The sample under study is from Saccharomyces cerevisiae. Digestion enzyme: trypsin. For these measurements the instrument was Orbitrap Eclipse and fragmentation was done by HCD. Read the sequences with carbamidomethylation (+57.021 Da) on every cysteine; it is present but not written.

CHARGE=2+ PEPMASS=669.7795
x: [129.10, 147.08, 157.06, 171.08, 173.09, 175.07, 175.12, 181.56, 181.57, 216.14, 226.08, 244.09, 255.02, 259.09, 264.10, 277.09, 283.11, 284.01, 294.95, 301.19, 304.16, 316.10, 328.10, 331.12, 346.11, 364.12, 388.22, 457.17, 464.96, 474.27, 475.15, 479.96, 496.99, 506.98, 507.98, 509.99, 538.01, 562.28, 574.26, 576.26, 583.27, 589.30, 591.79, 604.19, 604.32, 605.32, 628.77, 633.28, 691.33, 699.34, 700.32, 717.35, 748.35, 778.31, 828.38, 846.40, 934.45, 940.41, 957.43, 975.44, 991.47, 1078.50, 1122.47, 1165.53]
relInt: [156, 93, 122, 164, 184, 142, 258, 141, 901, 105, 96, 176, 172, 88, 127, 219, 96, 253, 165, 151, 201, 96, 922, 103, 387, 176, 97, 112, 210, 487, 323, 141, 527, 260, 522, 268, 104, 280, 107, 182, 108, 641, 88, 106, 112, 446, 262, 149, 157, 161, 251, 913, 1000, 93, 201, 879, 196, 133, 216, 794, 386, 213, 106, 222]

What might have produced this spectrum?
ESM(+15.99)EEQDK(+42.01)ER (0.99)

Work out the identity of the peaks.
| m/z | ion |
|---|---|
| 175.12 | y1 |
| 304.16 | y2 |
| 346.11 | b3-H2O |
| 364.12 | b3 |
| 474.27 | y3 |
| 475.15 | b4-H2O |
| 589.30 | y4 |
| 604.19 | b5-H2O |
| 699.34 | y5-H2O |
| 700.32 | y5-NH3 |
| 717.35 | y5 |
| 828.38 | y6-H2O |
| 846.40 | y6 |
| 957.43 | y7-H2O |
| 975.44 | y7 |
| 1122.47 | y8 |

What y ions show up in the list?
y1, y2, y3, y4, y5, y6, y7 and y8.

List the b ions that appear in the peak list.
b3.

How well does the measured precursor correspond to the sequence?
Calculated m/z 669.7775 implies an error of +2.9 ppm.